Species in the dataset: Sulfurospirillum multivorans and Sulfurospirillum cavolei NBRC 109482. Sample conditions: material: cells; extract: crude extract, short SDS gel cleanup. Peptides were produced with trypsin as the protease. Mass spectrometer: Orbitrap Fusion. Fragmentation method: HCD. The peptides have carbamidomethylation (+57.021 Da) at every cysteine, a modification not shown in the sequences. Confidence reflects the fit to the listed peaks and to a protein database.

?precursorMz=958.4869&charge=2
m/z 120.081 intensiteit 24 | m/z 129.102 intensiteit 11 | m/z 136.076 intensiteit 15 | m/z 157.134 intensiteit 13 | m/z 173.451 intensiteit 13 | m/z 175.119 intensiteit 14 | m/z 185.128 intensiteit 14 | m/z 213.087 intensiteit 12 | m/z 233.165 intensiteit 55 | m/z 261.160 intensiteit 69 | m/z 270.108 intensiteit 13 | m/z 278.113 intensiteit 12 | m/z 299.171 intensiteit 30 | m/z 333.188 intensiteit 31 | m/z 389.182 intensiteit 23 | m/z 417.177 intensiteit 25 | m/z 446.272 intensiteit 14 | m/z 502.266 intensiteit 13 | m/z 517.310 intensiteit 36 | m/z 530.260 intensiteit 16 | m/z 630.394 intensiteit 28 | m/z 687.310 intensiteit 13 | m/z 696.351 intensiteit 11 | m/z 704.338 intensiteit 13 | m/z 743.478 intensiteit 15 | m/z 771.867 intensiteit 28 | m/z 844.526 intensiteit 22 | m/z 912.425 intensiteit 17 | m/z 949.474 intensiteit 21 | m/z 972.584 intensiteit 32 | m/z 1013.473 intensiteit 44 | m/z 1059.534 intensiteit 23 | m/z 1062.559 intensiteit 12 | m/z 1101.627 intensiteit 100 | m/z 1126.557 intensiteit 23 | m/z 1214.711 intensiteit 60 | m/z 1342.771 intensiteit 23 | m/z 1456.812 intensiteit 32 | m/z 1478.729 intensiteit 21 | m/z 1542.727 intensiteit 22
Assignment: FILPDGFITTDFM(+15.99)LNR, fairly confident
Elemental formula: C89H134N20O25S
Calculated mass: 1914.9550 Da
Mass error: +2.2 ppm
Intensity explained: 41%
Source protein: Adenylosuccinate lyase (purB1, A0AA86DWY9)
Protein positions: 311-326
Species: Sulfurospirillum multivorans
Neutral mass: 1914.959 Da
Labelled peaks:
  175.119 y1
  696.351 y5
  912.425 y7
  1013.473 y8
  1126.557 y9
  1542.727 y13
  771.867 y13++
  261.160 b2
  1062.559 y9-CH4SO
  1478.729 y13-CH4SO
  233.165 a2
  949.474 p-H2O++
  270.108 PDG internal
  417.177 PDGF internal
  530.260 PDGFI internal
  120.081 imm(F)